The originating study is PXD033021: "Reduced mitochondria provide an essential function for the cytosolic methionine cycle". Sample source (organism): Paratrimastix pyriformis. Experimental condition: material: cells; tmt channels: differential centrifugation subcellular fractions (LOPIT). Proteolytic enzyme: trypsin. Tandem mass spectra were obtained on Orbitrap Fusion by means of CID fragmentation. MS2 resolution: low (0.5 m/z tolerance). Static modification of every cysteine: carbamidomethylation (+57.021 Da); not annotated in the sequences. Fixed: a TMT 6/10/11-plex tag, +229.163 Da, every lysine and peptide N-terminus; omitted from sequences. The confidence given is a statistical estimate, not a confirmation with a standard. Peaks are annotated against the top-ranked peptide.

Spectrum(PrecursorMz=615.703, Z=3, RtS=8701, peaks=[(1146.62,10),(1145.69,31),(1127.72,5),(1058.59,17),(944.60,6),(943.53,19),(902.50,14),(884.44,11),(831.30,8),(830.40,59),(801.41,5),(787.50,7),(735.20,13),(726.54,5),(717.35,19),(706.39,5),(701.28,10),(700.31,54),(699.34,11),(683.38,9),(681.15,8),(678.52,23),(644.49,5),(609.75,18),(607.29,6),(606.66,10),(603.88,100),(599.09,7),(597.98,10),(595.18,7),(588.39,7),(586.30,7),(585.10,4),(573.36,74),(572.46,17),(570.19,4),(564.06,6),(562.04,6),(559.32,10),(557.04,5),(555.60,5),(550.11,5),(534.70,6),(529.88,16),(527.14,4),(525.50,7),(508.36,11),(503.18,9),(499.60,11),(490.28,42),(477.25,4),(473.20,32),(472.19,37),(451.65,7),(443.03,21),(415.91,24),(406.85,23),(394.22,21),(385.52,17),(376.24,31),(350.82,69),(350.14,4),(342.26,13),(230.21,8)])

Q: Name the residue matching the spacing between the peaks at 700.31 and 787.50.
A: The gap equals 87.19 and corresponds to serine (S), which has a residue mass of 87.03.

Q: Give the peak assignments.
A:
376.24 → y1
490.28 → y2
700.31 → y4
350.82 → y4 2+
787.50 → y5
394.22 → y5 2+
902.50 → y6
451.65 → y6 2+
508.36 → y7 2+
503.18 → b2
717.35 → b4
830.40 → b5
415.91 → b5 2+
943.53 → b6
1058.59 → b7
529.88 → b7 2+
1145.69 → b8
573.36 → b8 2+
678.52 → b10 2+
735.20 → b11 2+
586.30 → y3-NH3
683.38 → y4-NH3
884.44 → y6-H2O
699.34 → b4-H2O
726.54 → b11-H2O 2+
588.39 → a3
472.19 → b6 2+ or y2-H2O
609.75 → p-H2O 3+
701.28 → y4 iso1
831.30 → b5 iso1
944.60 → b6 iso1
1146.62 → b8 iso1

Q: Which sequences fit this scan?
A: CLLTLLDSPLNK (99%)